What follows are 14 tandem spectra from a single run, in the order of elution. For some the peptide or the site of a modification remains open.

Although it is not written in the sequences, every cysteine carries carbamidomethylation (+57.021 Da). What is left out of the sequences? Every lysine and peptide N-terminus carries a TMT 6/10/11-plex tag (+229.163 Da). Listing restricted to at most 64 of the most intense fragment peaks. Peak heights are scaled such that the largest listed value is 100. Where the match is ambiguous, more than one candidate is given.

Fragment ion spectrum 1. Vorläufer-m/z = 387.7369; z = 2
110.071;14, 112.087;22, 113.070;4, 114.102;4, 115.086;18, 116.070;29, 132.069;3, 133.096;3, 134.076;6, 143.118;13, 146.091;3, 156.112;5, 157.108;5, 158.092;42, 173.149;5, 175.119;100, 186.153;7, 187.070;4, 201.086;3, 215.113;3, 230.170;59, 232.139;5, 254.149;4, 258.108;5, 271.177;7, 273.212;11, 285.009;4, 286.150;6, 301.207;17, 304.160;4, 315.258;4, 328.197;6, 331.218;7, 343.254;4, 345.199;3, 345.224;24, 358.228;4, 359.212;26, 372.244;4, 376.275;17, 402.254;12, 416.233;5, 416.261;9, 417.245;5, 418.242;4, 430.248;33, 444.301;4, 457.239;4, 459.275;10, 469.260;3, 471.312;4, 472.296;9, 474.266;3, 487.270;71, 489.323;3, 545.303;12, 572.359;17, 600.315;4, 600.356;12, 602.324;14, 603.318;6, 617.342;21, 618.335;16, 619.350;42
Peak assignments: -
Match: none found

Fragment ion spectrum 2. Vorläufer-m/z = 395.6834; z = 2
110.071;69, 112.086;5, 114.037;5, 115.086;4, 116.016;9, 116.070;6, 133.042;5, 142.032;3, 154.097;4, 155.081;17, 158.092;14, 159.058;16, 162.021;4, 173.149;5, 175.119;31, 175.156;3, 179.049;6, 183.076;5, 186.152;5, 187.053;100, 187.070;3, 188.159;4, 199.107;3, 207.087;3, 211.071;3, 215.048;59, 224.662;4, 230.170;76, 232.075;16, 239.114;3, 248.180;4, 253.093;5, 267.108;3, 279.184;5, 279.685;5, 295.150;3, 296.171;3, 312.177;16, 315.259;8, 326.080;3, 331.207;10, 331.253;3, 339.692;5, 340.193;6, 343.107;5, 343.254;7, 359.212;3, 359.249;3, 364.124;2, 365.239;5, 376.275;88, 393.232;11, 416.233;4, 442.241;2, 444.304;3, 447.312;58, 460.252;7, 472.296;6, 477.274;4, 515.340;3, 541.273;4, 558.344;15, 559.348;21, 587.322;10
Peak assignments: -
Match: not identified

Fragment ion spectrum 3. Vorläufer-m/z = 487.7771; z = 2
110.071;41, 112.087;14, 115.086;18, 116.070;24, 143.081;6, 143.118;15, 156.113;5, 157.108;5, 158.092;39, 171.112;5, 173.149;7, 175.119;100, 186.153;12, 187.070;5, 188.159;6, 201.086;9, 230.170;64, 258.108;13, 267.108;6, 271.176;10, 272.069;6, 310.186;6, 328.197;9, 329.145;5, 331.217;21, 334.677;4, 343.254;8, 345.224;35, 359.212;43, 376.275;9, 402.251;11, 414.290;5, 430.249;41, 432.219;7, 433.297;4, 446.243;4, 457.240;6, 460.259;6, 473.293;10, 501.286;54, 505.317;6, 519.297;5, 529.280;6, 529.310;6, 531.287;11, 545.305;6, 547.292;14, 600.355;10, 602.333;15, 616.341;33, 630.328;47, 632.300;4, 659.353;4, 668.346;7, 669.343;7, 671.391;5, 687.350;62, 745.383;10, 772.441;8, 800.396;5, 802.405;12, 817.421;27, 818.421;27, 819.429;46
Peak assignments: y1 +R at 175.119 | y3 +GL at 345.224 | y5 +AE at 545.305 | y6 +A at 616.341 | b1 +E at 359.212 | b2 +A at 430.249 | b3 +A at 501.286 | b4 +E at 630.328 | b5 +G at 687.350 | y1-H2O at 157.108 | y1-NH3 at 158.092 | y2-NH3 at 271.176 | y3-NH3 at 328.197 | y4-NH3 at 457.240 | b5-H2O at 669.343 | a1 at 331.217 | a2 at 402.251 | a3 at 473.293 | a4 at 602.333 | a5 at 659.353 | internal-AA-CO at 115.086 | internal-AA at 143.081 | internal-GL-CO at 143.118 | internal-GL at 171.112 | internal-EG at 187.070 | internal-AE at 201.086 | internal-AEG at 258.108 | internal-AAEG at 329.145 | immonium R-NH3 at 112.087 | whole tag at 230.170
Match: EAAEGLR
Match confidence: moderate, 75%

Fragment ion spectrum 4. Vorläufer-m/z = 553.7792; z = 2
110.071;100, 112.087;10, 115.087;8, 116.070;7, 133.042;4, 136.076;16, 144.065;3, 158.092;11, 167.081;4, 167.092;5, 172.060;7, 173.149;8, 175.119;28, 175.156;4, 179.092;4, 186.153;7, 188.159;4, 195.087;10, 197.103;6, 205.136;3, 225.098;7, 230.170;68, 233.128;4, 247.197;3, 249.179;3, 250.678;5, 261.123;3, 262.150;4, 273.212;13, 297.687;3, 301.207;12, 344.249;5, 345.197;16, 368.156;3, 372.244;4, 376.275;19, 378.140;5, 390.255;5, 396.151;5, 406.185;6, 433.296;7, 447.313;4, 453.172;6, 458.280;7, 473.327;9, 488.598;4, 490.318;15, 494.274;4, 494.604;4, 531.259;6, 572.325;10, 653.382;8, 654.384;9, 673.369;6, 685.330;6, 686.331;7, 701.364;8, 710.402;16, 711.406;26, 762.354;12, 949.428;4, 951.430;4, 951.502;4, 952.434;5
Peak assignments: y1 +R at 175.119 | y3 +CA at 406.185 | y6 +LNE at 762.354 | b1 +D at 345.197 | b2 +L at 458.280 | b3 +N at 572.325 | b4 +E at 701.364 | y1-NH3 at 158.092 | a4 at 673.369 | immonium R-NH3 at 112.087 | immonium C(cam) at 133.042 | whole tag at 230.170
Match: DLNECAR
Match confidence: low, 60%

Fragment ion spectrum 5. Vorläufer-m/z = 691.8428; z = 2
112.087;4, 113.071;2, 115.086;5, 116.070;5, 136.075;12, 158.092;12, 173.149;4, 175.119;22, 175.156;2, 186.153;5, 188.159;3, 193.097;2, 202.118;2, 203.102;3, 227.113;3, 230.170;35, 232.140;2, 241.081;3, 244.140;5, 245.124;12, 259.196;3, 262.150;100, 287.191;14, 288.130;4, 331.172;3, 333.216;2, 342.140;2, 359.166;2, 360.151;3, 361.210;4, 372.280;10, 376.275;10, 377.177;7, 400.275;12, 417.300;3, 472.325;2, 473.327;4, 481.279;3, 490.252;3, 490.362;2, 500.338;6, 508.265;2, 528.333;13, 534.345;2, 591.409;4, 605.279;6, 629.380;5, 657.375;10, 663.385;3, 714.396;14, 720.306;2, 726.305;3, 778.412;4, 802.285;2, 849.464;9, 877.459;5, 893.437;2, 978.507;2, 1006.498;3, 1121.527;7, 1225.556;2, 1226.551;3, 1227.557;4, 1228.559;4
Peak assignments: y1 +R at 175.119 | y2 +S at 262.150 | y3 +D at 377.177 | b1 +M at 361.210 | b7 at 1121.527 | y1-NH3 at 158.092 | y2-H2O at 244.140 | y2-NH3 at 245.124 | y3-H2O at 359.166 | y3-NH3 at 360.151 | a1 at 333.216 | immonium R-NH3 at 112.087 | whole tag at 230.170
Match: MM[+15.9949]GRREDSR
Match confidence: low, 60%

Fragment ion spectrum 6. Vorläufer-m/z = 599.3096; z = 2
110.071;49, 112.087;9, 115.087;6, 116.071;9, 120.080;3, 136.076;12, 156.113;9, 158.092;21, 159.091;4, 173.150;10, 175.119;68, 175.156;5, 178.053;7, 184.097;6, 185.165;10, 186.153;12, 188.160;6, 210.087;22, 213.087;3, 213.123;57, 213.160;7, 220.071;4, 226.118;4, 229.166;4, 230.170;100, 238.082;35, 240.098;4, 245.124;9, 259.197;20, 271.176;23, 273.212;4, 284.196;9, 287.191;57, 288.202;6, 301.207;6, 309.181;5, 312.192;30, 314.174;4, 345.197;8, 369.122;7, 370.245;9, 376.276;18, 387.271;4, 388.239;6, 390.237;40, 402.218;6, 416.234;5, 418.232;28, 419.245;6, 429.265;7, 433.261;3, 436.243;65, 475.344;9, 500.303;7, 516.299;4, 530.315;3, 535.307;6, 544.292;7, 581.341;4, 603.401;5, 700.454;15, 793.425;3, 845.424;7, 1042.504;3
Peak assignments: -
Match: none found

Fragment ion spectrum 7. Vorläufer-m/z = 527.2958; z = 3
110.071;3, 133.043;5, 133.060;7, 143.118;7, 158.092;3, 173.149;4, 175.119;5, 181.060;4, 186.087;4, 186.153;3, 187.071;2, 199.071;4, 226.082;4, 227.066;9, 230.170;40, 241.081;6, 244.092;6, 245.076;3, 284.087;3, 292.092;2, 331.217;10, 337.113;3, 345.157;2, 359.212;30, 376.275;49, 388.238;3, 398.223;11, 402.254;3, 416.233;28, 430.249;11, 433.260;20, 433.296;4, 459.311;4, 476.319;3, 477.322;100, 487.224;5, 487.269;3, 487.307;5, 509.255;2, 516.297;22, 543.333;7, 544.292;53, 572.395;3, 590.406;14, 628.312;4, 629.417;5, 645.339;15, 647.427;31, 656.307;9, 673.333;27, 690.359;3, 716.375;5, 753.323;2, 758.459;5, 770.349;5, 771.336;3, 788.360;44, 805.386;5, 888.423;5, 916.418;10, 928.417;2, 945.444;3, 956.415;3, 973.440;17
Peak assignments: -
Match: no reliable match

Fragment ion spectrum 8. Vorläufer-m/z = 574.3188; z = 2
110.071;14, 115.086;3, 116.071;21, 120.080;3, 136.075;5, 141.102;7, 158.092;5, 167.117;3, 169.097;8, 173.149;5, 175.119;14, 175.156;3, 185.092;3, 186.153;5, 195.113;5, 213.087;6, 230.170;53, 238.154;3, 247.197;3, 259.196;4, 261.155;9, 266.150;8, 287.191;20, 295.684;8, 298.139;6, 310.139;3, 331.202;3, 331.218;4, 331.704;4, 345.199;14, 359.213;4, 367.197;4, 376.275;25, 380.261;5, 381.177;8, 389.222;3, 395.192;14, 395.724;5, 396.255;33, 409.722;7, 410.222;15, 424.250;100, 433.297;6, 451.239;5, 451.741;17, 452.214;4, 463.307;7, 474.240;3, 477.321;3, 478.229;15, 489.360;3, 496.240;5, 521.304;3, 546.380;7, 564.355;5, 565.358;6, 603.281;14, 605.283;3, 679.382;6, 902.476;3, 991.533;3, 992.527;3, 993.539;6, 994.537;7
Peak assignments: y1 +P at 116.071 | b1 +G at 287.191 | b2 +H at 424.250 | b3 +P at 521.304 | b5^2+ +PA at 345.199 | b6^2+ +E at 409.722 | b7-H2O^2+ at 451.239 | a1 at 259.196 | a2 at 396.255 | internal-PPA at 266.150 | internal-PAE at 298.139 | internal-PPAE at 395.192 | internal-PPAET at 496.240 | immonium H at 110.071 | whole tag at 230.170
Match: GHPPAETLP
Match confidence: moderate, 70%

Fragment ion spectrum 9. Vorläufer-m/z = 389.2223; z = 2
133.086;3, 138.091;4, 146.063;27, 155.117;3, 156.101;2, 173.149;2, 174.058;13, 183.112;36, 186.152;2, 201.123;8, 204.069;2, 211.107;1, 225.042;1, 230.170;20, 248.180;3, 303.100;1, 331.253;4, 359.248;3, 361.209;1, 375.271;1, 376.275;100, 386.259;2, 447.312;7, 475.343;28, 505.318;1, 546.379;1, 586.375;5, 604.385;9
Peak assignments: -
Match: unassigned

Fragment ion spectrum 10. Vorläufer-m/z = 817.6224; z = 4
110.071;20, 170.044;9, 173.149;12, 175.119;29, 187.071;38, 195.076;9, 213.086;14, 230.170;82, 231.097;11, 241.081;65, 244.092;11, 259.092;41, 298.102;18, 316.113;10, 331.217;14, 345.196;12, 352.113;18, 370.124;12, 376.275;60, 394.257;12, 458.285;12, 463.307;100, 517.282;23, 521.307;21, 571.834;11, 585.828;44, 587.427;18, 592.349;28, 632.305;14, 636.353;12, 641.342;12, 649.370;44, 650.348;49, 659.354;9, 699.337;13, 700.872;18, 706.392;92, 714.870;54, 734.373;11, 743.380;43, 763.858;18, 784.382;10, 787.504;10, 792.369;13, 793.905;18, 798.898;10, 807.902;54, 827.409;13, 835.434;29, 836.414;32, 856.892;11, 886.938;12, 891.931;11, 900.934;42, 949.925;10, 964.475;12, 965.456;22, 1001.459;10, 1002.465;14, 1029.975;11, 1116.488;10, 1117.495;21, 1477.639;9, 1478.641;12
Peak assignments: -
Match: none found

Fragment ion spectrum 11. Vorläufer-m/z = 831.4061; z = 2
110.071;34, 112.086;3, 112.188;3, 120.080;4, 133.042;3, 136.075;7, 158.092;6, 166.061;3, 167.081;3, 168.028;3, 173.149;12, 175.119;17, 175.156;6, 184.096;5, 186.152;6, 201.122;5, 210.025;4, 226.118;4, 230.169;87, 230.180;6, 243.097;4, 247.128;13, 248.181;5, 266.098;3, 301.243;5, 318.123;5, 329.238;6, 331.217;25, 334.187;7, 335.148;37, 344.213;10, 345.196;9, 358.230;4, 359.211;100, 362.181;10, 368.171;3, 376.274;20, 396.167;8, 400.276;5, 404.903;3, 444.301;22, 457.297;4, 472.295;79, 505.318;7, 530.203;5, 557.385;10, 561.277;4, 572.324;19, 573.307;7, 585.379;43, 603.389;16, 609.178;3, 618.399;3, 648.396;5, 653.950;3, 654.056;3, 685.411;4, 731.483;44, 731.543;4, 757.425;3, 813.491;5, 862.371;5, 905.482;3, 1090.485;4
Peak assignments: -
Match: unknown

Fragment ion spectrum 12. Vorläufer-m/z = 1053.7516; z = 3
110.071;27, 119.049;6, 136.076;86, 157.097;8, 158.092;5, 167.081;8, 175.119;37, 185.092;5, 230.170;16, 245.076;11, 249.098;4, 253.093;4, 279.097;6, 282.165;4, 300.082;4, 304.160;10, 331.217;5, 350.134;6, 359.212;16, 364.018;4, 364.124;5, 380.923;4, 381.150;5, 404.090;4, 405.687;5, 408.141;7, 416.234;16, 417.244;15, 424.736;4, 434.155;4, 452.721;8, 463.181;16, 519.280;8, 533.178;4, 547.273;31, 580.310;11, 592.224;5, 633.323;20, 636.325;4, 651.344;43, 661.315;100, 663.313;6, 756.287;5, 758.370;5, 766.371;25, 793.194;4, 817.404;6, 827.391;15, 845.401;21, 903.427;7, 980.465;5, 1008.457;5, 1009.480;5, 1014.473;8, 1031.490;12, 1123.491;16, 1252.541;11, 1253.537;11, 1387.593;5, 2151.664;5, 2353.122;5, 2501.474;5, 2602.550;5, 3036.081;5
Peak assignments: -
Match: no confident match

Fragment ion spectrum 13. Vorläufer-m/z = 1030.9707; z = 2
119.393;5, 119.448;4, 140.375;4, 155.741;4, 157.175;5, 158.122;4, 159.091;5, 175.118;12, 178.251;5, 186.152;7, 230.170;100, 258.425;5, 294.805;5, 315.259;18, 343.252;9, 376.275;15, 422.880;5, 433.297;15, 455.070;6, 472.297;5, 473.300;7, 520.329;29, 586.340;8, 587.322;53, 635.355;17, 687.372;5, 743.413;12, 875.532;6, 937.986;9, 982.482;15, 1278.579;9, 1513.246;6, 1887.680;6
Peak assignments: -
Match: not identified

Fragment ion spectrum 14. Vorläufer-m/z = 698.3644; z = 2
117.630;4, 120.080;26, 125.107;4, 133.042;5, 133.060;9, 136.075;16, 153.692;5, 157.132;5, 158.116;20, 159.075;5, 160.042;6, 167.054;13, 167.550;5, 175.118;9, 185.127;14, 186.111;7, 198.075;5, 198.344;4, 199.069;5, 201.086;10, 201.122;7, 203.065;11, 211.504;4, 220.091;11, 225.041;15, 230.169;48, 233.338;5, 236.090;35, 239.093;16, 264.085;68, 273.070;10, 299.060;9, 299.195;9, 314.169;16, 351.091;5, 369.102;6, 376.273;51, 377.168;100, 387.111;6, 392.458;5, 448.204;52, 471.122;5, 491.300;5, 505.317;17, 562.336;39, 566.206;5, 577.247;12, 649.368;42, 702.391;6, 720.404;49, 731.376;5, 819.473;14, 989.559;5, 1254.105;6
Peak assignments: -
Match: not identified

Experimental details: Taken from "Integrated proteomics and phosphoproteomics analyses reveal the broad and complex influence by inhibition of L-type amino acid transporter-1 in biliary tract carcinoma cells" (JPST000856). Material from Homo sapiens was analysed. Experimental condition: strain: KKU-055; material: biliary tract cancer cells; extract: whole proteome. The digestion used trypsin. Instrument = Q Exactive.